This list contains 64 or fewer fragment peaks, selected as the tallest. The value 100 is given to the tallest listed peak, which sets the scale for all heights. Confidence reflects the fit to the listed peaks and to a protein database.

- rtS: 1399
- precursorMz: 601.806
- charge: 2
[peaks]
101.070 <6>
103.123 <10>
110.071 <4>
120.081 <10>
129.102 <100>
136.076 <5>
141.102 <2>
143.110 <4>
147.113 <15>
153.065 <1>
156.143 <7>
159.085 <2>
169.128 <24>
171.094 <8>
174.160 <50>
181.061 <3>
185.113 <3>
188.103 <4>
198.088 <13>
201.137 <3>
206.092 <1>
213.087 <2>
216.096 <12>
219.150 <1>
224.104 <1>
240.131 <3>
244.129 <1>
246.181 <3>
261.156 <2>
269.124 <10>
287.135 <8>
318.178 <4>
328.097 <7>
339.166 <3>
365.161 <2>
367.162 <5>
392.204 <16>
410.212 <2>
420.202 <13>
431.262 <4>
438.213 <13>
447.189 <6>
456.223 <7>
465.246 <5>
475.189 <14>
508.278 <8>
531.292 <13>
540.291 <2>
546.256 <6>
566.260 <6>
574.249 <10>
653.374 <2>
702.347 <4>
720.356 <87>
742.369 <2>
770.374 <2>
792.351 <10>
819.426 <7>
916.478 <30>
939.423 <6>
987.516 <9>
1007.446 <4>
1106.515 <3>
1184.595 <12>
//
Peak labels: y(1) +K 147.11 | y(2) +V 246.18 | y(4) +DF 508.28 | y(6) +PD 720.36 | y(7) +V 819.43 | y(7)²⁺ 410.21 | y(8) +P 916.48 | y(9) +A 987.52 | b(2) +QS 216.10 | b(3) +A 287.14 | y(1)-H2O 129.10 | y(6)-H2O 702.35 | b(2)-H2O 198.09 | b(3)-H2O 269.12 | b(4)-NH3 367.16 | b(5)-H2O 465.25 | b(8)-H2O 792.35 | b(9)-H2O 939.42 | a(1) 101.07 | a(2) 188.10 | int(PDDFV) 574.25 | imm. F 120.08
First choice: QSAPVPDDFVK (prob. 0.99)
Calculated mass: 1201.5979 Da | Intensity explained: 57% | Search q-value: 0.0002 | Precursor neutral mass: 1201.597 Da
Probable co-eluting peptide: HRGPDWSGNVVQNSTILVHER/4 at m/z 601.06, with y(4) 540.29 | y(5) 653.37 | b(9) 1007.45 | b(10) 1106.52

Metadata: The digest was prepared with trypsin.